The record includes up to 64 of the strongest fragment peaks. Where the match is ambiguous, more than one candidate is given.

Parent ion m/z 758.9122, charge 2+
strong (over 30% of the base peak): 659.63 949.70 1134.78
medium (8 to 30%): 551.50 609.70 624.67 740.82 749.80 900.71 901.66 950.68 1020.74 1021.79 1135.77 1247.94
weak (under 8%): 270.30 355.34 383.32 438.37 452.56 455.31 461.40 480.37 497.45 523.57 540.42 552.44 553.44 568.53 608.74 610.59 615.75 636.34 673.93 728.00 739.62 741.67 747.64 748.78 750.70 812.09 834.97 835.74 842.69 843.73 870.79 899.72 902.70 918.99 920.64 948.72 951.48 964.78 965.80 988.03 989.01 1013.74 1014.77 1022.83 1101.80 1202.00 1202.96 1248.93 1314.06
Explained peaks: {"b3": 270.30, "b4": 383.32, "b5": 497.45, "b6-17": 551.50, "b6-17 13C": 552.44, "y5": 553.44, "b6": 568.53, "y11(2+)": 624.67, "y6": 739.62, "y8": 949.70, "y8 13C": 950.68, "b9": 964.78, "b9 13C": 965.80, "y9": 1020.74, "y9 13C": 1021.79, "y10": 1134.78, "y10 13C": 1135.77, "y11": 1247.94, "y11 13C": 1248.93}
Putative peptide: IGVINAPLWYDAGK - very high, 99%
Elemental formula: C72H109N17O19 | Cleavages seen: 6 of 13 | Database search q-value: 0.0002 | Residues the ladder does not order: I1-V3, P7-L8, Y10-K14

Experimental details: Sampled organism(s): Selaginella moellendorffii. Recorded for this sample: run type: fraction series; material: green tissue; extract: native protein extract, size exclusion chromatography; fraction: SEC fraction 03. Digestion protease: trypsin. Which instrument? Orbitrap Fusion Lumos. Low-resolution MS/MS; allow 0.5 m/z on fragment masses.